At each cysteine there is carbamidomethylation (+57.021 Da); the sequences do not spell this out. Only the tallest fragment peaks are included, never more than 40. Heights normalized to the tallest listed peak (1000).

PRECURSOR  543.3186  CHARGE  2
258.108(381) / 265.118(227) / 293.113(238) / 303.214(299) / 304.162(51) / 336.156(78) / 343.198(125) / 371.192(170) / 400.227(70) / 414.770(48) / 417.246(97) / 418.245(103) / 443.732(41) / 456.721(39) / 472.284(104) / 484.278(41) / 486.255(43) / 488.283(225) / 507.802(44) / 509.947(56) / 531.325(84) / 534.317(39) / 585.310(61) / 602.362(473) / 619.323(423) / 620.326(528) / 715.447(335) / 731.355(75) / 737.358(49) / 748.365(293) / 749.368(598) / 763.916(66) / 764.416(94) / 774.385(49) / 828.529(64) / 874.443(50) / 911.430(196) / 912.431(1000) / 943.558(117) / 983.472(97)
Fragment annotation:
303.214	y2 +KR
418.245	y3 +D
531.325	y4 +L
602.362	y5 +A
715.447	y6 +I
828.529	y7 +L
414.770	y7^2
943.558	y8 +D
472.284	y8^2
507.802	y9^2 +A
258.108	b3 +AAD
371.192	b4 +L
484.278	b5 +I
400.227	y3-18
343.198	a4
534.317	prec-18^2
Plausible peptides:
1. AADLIALDKR (confidence 99%)
Modifications: none | Calculated mass: 1084.6241 Da | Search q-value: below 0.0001 | Residues the ladder does not order: K9-R10
Probable co-eluting peptide: TAYEMALER (2+), giving y2 304.162, b3 336.156, y3 417.246, y4 488.283, y5 619.323, y6 748.365, y7 911.430

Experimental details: The analysed material came from Myxococcus xanthus. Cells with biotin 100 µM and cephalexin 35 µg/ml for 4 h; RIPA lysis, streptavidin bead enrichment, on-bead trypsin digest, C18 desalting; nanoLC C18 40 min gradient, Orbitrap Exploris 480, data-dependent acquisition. The proteins underwent trypsin digestion. Measured on Orbitrap Exploris 480 (HCD).